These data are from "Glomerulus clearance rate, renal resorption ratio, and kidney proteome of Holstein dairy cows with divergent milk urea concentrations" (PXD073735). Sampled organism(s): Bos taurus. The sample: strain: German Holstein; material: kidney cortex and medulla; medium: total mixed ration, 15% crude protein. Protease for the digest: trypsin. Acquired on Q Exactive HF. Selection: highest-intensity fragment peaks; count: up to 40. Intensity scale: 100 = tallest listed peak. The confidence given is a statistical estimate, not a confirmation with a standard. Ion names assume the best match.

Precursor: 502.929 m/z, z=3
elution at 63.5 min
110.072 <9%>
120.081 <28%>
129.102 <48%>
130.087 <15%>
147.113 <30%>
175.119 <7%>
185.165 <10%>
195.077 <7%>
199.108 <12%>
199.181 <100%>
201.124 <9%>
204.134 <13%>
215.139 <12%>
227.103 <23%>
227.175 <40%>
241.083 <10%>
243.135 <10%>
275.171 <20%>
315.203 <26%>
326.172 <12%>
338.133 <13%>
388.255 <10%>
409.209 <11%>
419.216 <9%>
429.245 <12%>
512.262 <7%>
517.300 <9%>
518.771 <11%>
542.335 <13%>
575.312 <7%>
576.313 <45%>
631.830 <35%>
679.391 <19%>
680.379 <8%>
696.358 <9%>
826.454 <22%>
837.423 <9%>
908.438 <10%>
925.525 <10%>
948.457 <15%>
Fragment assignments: y1 = 147.11 | y2 = 204.13 | y3 = 275.17 | y4 = 388.26 | y5 = 517.30 | y8 = 908.44 | y9++ = 518.77 | y10++ = 575.31 | y1-H2O = 129.10 | y1-NH3 = 130.09 | b2-H2O = 241.08 | b6-H2O = 696.36 | Imm-F = 120.08
Best candidate: EEVLKDFEELAGK
ID confidence: high
PTMs: none | Elemental formula: C67H107N15O24 | Explained intensity: 30% | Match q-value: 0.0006 | Protein's organism: Bos taurus | Order not shown by the fragments: E1-V3, D6-E8